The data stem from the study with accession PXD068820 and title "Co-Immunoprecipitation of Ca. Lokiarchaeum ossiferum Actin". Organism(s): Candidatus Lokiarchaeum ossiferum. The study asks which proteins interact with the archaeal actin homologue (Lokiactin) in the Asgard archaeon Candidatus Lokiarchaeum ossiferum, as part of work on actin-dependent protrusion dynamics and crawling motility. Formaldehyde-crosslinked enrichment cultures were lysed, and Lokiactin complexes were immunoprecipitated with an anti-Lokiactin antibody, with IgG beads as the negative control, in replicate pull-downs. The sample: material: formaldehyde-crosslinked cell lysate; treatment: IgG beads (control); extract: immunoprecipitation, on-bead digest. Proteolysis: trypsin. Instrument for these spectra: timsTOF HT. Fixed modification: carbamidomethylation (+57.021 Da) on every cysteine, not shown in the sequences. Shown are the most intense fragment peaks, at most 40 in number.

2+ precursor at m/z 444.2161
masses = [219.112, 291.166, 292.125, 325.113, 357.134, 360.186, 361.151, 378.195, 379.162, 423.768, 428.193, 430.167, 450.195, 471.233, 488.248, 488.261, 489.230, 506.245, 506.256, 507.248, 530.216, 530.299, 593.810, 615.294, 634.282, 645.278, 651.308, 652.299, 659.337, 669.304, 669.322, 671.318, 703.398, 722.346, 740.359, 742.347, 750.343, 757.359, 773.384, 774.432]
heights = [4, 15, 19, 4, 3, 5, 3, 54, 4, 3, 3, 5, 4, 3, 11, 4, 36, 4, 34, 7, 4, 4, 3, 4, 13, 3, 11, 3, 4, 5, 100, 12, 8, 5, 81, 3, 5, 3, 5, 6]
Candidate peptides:
1) FAYQSSGK (99%)
PTMs: none | Calculated mass: 886.4185 Da | Precursor error: -0.9 ppm | Share of listed intensity explained: 73% | Backbone bonds with an ion: 5 of 7 | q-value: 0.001 | Species: Candidatus Lokiarchaeum | Order not fixed by the main ion series: S6-K8
Fragment ions:
219.11 → b2
291.17 → y3
360.19 → y4-H2O
361.15 → int YQS-H2O
378.20 → y4
379.16 → int YQS
450.20 → int AYQS
488.25 → y5-H2O
489.23 → y5-NH3
506.26 → y5
651.31 → y6-H2O
652.30 → y6-NH3
669.32 → y6
722.35 → y7-H2O
740.36 → y7